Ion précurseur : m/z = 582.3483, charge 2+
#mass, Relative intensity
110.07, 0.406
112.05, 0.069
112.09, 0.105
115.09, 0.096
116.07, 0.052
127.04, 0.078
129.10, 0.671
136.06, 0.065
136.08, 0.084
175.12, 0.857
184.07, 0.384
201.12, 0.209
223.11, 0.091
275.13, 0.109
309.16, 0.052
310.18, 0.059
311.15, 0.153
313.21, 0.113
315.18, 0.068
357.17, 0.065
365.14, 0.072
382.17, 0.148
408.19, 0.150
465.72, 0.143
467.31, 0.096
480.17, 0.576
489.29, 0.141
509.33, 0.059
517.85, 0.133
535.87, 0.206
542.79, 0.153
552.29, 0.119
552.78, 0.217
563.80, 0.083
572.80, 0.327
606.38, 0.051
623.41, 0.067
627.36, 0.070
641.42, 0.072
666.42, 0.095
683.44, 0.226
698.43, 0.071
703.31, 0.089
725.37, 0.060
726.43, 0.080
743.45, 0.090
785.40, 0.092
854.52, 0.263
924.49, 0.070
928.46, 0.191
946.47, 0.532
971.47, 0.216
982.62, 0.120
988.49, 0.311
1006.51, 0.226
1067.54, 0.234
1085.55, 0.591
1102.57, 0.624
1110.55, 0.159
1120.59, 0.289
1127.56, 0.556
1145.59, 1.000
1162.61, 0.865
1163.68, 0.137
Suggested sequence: NEVRKVKKY
Match confidence: 0.90
Measured neutral mass: 1162.682 Da; Residues whose order the peaks leave open: N1-K5
Labelled peaks:
- y2, 310.18
- b5, 627.36
- b6, 726.43
- b7, 854.52
- b8, 982.62
- a6, 698.43
- immonium R-NH3, 112.09
- immonium Y, 136.08

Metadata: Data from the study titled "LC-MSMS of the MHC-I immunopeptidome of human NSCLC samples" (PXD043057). The origin of the sample is Homo sapiens. Frozen tumor tissue homogenized in CHAPS lysis buffer; MHC I complexes immunoprecipitated with W6/32 antibody beads, acid-eluted, peptides desalted on C18 stage tips; label-free nanoLC-MS/MS (C18, positive mode) on Q Exactive HF or Orbitrap Exploris 480. The sample: material: lung tumor tissue; clinical group: non-small cell lung carcinoma; extract: MHC class I immunoprecipitation (W6/32), eluted peptides. Take into account that no protease digestion was applied to these peptides.